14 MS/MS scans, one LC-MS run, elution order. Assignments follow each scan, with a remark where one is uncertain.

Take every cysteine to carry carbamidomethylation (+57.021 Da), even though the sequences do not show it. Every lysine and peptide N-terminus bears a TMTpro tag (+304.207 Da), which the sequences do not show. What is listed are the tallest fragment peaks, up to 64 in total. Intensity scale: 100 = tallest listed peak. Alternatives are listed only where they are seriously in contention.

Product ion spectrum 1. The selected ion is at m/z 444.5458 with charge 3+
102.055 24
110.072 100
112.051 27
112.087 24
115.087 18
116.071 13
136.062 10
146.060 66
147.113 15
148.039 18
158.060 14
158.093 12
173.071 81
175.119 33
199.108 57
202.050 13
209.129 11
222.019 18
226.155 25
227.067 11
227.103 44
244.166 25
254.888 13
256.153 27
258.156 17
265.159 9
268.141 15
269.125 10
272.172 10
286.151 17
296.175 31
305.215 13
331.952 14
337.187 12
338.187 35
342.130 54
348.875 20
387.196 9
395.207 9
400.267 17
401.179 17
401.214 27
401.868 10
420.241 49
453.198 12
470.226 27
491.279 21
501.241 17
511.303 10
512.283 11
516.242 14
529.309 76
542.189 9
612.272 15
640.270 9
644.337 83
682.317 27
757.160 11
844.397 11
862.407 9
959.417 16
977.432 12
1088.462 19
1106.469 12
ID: unknown

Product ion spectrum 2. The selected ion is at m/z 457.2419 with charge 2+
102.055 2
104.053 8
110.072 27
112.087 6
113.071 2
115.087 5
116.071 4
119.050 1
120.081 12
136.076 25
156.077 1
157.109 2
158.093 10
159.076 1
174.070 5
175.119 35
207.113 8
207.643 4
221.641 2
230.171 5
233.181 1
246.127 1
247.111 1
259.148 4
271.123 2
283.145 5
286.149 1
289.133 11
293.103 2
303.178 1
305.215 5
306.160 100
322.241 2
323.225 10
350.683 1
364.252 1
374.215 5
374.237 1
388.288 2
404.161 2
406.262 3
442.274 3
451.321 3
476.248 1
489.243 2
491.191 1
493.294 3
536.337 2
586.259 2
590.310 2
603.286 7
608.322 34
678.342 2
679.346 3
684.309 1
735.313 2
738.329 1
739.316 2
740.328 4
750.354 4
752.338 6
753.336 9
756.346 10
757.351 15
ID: no peptide assigned

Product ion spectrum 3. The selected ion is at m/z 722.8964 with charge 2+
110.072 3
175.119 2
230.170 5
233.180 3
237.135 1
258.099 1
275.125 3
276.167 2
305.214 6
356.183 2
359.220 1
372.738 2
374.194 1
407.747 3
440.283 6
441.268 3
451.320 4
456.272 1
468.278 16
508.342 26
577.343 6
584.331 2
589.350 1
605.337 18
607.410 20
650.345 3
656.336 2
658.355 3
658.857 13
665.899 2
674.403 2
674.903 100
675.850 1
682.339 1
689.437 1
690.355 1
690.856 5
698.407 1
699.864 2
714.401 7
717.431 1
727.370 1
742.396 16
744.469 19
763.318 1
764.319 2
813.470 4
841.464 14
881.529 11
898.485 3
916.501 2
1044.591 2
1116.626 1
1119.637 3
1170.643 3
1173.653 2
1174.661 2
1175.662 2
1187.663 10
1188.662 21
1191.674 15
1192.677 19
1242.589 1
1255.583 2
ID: no peptide assigned

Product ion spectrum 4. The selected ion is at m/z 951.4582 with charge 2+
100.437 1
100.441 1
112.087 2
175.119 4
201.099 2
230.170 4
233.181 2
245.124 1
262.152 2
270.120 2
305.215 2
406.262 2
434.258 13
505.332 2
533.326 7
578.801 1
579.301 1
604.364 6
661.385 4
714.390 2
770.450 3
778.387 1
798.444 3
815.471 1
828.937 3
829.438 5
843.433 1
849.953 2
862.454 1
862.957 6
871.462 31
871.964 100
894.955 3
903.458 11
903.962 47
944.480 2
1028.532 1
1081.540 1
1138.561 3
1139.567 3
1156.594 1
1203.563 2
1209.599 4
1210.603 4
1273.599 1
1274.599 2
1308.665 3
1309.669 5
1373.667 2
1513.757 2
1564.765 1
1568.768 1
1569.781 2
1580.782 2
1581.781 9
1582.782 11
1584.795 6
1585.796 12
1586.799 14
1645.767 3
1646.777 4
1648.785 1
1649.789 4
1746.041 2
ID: unknown

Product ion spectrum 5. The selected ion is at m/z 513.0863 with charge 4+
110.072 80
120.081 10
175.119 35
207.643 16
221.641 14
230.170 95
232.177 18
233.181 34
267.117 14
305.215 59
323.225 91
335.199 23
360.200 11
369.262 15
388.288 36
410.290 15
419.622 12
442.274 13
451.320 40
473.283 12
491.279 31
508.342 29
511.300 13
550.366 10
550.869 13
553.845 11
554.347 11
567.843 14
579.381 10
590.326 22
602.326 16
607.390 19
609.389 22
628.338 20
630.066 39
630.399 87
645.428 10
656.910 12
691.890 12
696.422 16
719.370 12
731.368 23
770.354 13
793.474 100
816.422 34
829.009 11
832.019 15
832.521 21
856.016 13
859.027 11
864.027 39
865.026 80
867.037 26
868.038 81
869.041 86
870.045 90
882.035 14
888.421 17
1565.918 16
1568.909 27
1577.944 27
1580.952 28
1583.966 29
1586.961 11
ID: KSKPSTGK
Match confidence: 90%
Molecular formula: C67[13C]28H165N15[15N]8O24 | Backbone bonds with an ion: 6 of 7 | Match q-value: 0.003 | Order taken from the database: S2-K3
Labelled peaks:
451.320	y1
508.342	y2
609.389	y3
696.422	y4
793.474	y5
656.910	y7++
369.262	b1++
419.622	b3+++
305.215	tag ion

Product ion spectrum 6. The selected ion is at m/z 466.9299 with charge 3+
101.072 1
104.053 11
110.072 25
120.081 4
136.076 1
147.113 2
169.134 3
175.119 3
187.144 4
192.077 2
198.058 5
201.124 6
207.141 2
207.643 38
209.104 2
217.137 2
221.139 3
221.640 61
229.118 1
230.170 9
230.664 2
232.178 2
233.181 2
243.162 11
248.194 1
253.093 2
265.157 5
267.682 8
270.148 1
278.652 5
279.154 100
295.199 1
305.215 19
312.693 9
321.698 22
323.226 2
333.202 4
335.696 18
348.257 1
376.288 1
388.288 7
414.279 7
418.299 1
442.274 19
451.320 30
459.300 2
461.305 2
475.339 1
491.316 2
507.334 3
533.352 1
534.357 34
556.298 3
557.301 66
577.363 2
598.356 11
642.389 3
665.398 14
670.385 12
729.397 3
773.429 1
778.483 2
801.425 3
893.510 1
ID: unidentified

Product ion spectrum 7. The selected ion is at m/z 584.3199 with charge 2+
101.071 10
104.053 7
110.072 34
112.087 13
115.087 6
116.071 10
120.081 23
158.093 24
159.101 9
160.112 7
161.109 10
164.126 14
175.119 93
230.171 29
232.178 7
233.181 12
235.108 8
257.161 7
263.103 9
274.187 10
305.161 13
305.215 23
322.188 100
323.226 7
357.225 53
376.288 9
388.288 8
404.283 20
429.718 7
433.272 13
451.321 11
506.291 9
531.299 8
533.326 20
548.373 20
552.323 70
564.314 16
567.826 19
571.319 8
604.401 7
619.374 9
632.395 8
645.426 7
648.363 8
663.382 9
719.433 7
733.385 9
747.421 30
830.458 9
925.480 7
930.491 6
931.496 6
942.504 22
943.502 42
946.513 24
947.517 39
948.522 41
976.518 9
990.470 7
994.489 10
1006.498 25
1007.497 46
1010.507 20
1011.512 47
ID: VEVDM(ox)VR
Match confidence: 80%
Competing matches: something else (confidence 20%)
Labelled peaks:
175.119	y1
274.187	y2
404.283	b1
533.326	b2
632.395	b3
747.421	b4
158.093	y1-NH3
257.161	y2-NH3
357.225	y3-CH4SO
571.319	y5-CH4SO
830.458	b5-CH4SO
376.288	a1
604.401	a3
552.323	prec-CH4SO++
104.053	immonium M
112.087	immonium R-NH3
305.215	tag ion

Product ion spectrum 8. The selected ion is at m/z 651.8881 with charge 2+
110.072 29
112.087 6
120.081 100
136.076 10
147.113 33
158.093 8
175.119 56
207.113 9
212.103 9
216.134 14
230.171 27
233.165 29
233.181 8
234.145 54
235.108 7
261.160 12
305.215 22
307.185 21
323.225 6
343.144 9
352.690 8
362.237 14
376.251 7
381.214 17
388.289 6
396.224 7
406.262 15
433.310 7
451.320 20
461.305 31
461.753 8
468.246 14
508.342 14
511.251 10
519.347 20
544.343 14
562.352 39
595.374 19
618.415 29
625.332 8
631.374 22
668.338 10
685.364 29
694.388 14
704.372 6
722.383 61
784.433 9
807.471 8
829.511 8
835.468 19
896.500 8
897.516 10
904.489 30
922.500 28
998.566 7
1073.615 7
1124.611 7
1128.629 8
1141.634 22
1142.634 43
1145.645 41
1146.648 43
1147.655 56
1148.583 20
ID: TIVPGGLADR
Match confidence: 75%
Competing matches: something else (confidence 25%)
Labelled peaks:
175.119	y1
685.364	y7
784.433	y8
897.516	y9
406.262	b1
519.347	b2
618.415	b3
829.511	b6
158.093	y1-NH3
668.338	y7-NH3
112.087	immonium R-NH3
305.215	tag ion

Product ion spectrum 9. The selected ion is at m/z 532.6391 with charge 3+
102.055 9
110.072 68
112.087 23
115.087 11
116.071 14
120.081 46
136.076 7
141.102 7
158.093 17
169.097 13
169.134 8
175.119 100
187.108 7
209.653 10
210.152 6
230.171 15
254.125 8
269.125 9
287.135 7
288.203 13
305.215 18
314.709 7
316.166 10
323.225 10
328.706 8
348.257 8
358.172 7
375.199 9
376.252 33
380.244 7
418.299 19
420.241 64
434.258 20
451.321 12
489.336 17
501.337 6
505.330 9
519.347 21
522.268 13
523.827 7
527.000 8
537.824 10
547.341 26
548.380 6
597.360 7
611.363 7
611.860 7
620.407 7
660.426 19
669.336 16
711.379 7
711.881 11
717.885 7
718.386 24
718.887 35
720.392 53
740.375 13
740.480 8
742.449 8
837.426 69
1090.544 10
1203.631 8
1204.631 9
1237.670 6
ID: unidentified

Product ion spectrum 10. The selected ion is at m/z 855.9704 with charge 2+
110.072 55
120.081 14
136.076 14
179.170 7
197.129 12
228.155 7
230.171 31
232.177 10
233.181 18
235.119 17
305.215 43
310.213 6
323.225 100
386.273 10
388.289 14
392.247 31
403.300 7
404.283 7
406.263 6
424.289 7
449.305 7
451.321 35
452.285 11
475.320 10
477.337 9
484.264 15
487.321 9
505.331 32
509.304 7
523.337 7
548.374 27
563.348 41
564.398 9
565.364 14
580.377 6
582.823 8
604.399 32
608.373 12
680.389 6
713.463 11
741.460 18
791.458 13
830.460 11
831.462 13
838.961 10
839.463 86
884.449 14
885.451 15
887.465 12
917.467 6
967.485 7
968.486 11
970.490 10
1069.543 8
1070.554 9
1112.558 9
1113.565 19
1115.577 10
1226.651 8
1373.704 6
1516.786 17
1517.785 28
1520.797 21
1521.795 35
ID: unidentified

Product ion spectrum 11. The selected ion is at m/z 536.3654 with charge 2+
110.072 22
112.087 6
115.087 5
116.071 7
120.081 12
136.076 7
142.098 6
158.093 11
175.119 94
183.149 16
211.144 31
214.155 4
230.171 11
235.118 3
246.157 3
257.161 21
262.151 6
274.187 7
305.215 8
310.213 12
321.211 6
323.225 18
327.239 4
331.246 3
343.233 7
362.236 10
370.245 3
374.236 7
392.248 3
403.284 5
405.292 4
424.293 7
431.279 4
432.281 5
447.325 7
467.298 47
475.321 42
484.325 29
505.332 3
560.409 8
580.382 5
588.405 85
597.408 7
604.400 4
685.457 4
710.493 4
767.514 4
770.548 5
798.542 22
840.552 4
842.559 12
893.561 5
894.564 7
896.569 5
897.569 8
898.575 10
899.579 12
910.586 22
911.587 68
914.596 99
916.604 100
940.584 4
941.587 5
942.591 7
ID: GLLPLVR
Match confidence: 85%
Competing matches: something else (confidence 15%)
Molecular formula: C44[13C]7H91N11[15N]2O11 | Backbone bonds with an ion: 6 of 6 | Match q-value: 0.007 | Order taken from the database: none
Labelled peaks:
175.119	y1
274.187	y2
484.325	y4
597.408	y5
710.493	y6
362.236	b1
475.321	b2
588.405	b3
685.457	b4
798.542	b5
158.093	y1-NH3
257.161	y2-NH3
370.245	y3-NH3
467.298	y4-NH3
580.382	y5-NH3
447.325	a2
560.409	a3
770.548	a5
310.213	PLV internal
112.087	immonium R-NH3
305.215	tag ion

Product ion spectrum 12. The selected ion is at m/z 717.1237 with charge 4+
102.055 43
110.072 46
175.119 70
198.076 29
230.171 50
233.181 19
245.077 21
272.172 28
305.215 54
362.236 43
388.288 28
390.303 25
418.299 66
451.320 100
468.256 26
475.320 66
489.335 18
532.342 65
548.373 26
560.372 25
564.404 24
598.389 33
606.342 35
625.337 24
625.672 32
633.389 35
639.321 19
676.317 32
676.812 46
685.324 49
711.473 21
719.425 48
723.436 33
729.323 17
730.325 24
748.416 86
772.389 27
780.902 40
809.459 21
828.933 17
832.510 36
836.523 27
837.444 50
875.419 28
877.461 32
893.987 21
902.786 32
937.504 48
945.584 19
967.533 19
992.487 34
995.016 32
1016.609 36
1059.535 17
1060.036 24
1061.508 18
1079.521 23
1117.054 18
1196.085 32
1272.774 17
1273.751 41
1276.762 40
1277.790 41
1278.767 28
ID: none found
Seems to contain ions of: IAAYLFK [z=2] - y1 451.320, b2 489.335, b3 560.372, y2 598.389, y3 711.473, b4 723.436, b5 836.523, y6 1016.609

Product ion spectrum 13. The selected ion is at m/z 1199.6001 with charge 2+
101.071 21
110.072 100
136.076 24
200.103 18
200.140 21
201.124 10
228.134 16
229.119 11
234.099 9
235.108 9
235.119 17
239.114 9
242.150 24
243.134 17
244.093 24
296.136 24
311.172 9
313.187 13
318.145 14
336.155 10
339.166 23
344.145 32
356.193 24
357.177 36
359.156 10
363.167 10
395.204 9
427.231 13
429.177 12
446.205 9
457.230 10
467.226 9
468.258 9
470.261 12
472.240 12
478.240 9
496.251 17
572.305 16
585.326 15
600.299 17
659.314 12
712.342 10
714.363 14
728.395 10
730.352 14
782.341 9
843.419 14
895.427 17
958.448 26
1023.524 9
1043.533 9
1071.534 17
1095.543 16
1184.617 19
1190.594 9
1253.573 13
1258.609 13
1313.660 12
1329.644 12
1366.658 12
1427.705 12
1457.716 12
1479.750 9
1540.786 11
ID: unassigned

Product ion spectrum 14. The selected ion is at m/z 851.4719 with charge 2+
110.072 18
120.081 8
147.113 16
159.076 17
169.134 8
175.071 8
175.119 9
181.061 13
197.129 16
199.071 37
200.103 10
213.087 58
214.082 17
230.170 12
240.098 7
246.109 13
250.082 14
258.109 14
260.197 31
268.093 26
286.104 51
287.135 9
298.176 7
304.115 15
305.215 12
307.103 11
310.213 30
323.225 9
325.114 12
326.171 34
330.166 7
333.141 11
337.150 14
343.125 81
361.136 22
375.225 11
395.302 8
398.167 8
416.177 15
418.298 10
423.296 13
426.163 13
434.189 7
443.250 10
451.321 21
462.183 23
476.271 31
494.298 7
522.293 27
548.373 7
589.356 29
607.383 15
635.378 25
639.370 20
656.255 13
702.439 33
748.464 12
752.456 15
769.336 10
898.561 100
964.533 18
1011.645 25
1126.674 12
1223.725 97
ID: none found

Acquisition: Cells lysed in strong lysis buffer, trypsin digestion, TMT labelling, glycopeptide enrichment with phenylboronic acid beads (glyco proteome), off-line pre-fractionation, nano-LC-MS/MS on Orbitrap (Q Exactive Plus / Exploris 480). Sample conditions: organism: Homo sapiens; influenza A virus; strain: A549; material: cells; fraction: F13. Digestion: trypsin. Peptide fragmentation: HCD.